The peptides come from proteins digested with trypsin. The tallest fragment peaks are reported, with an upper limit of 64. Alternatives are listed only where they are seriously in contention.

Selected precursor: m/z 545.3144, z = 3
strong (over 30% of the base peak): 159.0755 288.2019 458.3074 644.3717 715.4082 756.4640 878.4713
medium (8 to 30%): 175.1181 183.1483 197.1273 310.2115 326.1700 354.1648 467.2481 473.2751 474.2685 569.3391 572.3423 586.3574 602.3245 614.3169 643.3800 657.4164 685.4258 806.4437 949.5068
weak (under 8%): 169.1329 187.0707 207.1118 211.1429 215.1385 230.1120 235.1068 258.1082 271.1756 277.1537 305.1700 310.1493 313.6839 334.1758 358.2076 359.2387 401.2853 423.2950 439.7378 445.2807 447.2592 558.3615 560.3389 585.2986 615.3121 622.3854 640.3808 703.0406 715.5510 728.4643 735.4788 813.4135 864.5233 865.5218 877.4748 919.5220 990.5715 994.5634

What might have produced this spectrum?
LPVLYVAYAE[Carbamidomethyl]GLIR (0.90)

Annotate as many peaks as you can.
458.3074 y4 | 715.4082 y6 | 644.3717 y5 | 756.4640 b7 | 878.4713 y7 | 288.2019 y2 | 643.3800 int PVLYVA | 175.1181 y1 | 586.3574 b5 | 685.4258 b6 | 473.2751 int PVLY | 310.2115 b3 | 572.3423 int PVLYV | 197.1273 int PV | 949.5068 y8 | 183.1483 a2 | 919.5220 b8 | 207.1118 int AY-28 | 423.2950 b4 | 401.2853 y3 | 211.1429 b2 | 235.1068 int AY | 230.1120 int AE[Carbamidomethyl]-28 | 558.3615 a5 | 990.5715 b9 | 358.2076 y6^2 | 447.2592 int LYVA | 271.1756 y2-17 | 258.1082 int AE[Carbamidomethyl] | 169.1329 int PV-28 | 313.6839 y5-18^2 | 439.7378 y7^2 | 728.4643 a7 | 277.1537 int LY | 334.1758 int YVA

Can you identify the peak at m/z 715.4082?
The ion y6 accounts for m/z 715.4082: the last 6 residues (AEGLIR), charge 1+.